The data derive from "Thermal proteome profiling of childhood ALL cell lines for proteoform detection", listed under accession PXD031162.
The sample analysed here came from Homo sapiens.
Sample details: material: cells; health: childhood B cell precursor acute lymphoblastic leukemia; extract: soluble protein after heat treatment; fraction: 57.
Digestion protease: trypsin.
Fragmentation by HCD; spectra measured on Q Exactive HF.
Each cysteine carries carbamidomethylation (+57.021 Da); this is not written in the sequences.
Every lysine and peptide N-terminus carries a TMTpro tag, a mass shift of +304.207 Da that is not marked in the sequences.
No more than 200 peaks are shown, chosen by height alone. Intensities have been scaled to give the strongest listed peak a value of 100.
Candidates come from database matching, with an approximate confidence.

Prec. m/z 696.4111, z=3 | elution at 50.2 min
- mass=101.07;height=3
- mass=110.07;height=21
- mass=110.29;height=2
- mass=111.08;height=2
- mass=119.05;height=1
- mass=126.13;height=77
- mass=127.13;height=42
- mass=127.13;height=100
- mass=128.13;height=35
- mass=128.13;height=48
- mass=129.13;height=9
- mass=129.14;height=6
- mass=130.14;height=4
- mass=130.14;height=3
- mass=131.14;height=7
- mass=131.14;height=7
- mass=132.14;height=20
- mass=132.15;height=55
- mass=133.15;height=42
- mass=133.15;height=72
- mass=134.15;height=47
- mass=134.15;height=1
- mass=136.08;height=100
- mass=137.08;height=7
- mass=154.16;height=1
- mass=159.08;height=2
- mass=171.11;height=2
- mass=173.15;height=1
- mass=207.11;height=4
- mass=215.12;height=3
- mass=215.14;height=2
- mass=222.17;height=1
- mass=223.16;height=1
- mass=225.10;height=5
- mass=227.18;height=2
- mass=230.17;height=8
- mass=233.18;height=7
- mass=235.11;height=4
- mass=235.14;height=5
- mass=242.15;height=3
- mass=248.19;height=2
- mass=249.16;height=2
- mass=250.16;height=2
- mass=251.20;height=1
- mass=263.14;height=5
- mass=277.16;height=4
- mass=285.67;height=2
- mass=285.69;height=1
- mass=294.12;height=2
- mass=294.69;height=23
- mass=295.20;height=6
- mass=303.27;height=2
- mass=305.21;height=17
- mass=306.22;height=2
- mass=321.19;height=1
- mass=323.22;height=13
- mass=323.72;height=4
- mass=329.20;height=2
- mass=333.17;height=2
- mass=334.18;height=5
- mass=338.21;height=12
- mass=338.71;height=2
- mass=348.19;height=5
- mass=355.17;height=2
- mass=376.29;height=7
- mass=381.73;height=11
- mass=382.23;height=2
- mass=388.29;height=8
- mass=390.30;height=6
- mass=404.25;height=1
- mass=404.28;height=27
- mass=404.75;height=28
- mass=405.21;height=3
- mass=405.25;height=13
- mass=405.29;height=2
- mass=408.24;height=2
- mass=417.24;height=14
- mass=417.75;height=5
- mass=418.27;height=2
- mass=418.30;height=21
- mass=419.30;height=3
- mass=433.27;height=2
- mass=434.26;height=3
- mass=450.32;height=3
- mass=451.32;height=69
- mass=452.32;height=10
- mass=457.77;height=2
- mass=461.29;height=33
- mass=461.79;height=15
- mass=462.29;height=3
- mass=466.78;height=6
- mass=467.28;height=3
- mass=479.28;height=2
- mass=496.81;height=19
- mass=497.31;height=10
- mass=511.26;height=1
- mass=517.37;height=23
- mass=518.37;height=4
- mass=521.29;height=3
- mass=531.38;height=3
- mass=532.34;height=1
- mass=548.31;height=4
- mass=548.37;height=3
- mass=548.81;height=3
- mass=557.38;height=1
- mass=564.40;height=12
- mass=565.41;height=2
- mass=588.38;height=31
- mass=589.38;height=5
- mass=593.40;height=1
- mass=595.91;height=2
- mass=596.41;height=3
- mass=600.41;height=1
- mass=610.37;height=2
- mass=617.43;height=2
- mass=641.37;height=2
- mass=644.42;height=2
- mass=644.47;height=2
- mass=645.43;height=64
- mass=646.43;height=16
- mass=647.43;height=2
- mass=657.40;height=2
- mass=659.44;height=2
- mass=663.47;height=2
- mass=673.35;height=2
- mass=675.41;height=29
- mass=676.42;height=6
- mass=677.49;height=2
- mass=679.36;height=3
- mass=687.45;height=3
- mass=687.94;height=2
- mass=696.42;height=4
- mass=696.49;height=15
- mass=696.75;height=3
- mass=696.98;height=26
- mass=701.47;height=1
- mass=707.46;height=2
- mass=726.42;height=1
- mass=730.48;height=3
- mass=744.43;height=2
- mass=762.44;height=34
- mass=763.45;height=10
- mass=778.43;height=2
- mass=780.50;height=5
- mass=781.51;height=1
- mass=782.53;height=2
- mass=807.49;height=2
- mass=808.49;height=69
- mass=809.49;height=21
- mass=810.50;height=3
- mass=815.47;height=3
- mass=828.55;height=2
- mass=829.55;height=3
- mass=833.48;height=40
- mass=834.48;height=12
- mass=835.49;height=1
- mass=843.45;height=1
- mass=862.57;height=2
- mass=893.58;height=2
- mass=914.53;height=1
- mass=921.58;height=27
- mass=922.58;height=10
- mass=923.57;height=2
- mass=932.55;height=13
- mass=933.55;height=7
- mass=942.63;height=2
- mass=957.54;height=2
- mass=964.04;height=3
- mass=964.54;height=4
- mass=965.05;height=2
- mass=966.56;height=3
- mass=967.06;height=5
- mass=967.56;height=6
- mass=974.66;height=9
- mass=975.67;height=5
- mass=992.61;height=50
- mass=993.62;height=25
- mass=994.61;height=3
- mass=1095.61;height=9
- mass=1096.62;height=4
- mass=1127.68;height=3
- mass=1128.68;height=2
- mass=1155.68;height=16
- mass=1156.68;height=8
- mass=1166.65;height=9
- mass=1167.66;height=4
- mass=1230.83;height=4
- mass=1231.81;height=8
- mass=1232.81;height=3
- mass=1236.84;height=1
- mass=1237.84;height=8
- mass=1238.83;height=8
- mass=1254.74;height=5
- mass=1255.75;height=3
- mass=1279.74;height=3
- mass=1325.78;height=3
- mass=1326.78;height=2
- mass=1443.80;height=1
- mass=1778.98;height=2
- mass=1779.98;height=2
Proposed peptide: VIQYLAYVASSHK
Conf.: firm, 99%
Modified residues: only the fixed ones
Calculated monoisotopic mass: 2086.2072 Da
Intensity explained: 79%
Protein's organism: Homo sapiens
Order taken from the database: none
Annotated peaks:
m/z 101.07: Imm-Q
m/z 110.07: Imm-H
m/z 111.08: Imm-H isotope
m/z 126.13: reporter ion
m/z 127.13: reporter ion
m/z 127.13: reporter ion
m/z 128.13: reporter ion
m/z 128.13: reporter ion
m/z 129.13: reporter ion
m/z 129.14: reporter ion
m/z 130.14: reporter ion
m/z 130.14: reporter ion
m/z 131.14: reporter ion
m/z 131.14: reporter ion
m/z 132.14: reporter ion
m/z 132.15: reporter ion
m/z 133.15: reporter ion
m/z 133.15: reporter ion
m/z 134.15: reporter ion
m/z 134.15: reporter ion
m/z 136.08: Imm-Y
m/z 137.08: Imm-Y isotope
m/z 159.08: internal AS
m/z 171.11: internal VA
m/z 207.11: internal AY-CO
m/z 225.10: internal SH
m/z 235.11: internal AY
m/z 235.14: internal YV-CO
m/z 242.15: internal IQ
m/z 249.16: internal YL-CO
m/z 263.14: internal YV
m/z 277.16: internal YL
m/z 294.69: y2²⁺
m/z 295.20: y2²⁺ isotope
m/z 305.21: whole tag
m/z 306.22: whole tag isotope
m/z 329.20: y3-H2O²⁺
m/z 334.18: internal AYV
m/z 338.21: y3²⁺
m/z 338.71: y3²⁺ isotope
m/z 348.19: internal YLA
m/z 376.29: a1
m/z 381.73: y4²⁺
m/z 382.23: y4²⁺ isotope
m/z 404.28: b1
m/z 405.21: internal IQY
m/z 408.24: y5-H2O²⁺
m/z 417.24: y5²⁺
m/z 417.75: y5²⁺ isotope
m/z 451.32: y1
m/z 452.32: y1 isotope
m/z 457.77: y6-H2O²⁺
m/z 466.78: y6²⁺
m/z 467.28: y6²⁺ isotope
m/z 511.26: internal YLAY
m/z 517.37: b2
m/z 518.37: b2 isotope
m/z 548.31: y7²⁺
m/z 548.81: y7²⁺ isotope
m/z 588.38: y2
m/z 589.38: y2 isotope
m/z 617.43: a3
m/z 645.43: b3
m/z 646.43: b3 isotope
m/z 647.43: b3 2nd isotope
m/z 657.40: y3-H2O
m/z 675.41: y3
m/z 676.42: y3 isotope
m/z 696.42: precursor³⁺
m/z 696.75: precursor³⁺ isotope
m/z 744.43: y4-H2O
m/z 762.44: y4
m/z 763.45: y4 isotope
m/z 780.50: a4
m/z 808.49: b4
m/z 809.49: b4 isotope
m/z 810.50: b4 2nd isotope
m/z 815.47: y5-H2O
m/z 833.48: y5
m/z 834.48: y5 isotope
m/z 835.49: y5 2nd isotope
m/z 893.58: a5
m/z 914.53: y6-H2O
m/z 921.58: b5
m/z 922.58: b5 isotope
m/z 923.57: b5 2nd isotope
m/z 932.55: y6
m/z 933.55: y6 isotope
m/z 992.61: b6
m/z 993.62: b6 isotope
m/z 994.61: b6 2nd isotope
m/z 1095.61: y7
m/z 1096.62: y7 isotope
m/z 1127.68: a7
m/z 1128.68: a7 isotope
m/z 1155.68: b7
m/z 1156.68: b7 isotope
m/z 1166.65: y8
m/z 1167.66: y8 isotope
m/z 1254.74: b8
m/z 1255.75: b8 isotope
m/z 1279.74: y9
m/z 1325.78: b9
m/z 1326.78: b9 isotope